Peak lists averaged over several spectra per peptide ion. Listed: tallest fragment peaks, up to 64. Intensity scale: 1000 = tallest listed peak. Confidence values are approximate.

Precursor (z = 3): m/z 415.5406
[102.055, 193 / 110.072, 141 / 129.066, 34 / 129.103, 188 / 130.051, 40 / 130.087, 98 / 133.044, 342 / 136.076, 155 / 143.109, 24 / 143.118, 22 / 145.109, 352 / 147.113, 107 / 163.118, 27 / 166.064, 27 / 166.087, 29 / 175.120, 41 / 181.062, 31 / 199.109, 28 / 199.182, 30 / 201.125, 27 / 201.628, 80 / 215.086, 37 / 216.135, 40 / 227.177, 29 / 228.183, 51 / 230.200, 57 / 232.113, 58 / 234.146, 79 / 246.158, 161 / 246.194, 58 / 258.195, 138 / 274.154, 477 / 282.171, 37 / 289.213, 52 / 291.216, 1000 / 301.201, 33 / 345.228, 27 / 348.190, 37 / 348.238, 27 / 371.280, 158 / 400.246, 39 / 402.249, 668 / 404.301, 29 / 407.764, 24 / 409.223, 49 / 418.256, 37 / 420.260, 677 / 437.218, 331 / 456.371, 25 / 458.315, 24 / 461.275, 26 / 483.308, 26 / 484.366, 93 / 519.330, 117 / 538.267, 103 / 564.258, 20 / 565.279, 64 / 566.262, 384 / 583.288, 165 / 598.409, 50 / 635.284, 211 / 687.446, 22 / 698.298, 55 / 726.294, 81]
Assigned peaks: 291.216 = y1+ +K[iTRAQ4plex]; 420.260 = y2+ +E; 519.330 = y3+ +V; 274.154 = b1+ +[iTRAQ4plex]-E; 437.218 = b2+ +Y; 566.262 = b3+ +E; 726.294 = b4+ +C[Carbamidomethyl]; 402.249 = y2-H2O+; 201.628 = y2-H2O++; 246.158 = a1+; 409.223 = a2+; 538.267 = a3+; 698.298 = a4+; 102.055 = imm(E); 133.044 = imm(C(cam)); 136.076 = imm(Y); 145.109 = whole tag
Sequence: [iTRAQ4plex]-EYEC[Carbamidomethyl]VEK[iTRAQ4plex] (very high, 99%)
Modified residues: an iTRAQ 4-plex tag on the N-terminus, carbamidomethylation on C4 and an iTRAQ 4-plex tag on K7
Chemical formula: C48[13C]6H85N11[15N]2O18S
Bonds covered: 6 of 6

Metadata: Sample: Plasmodium falciparum. Precursor fragmentation: HCD.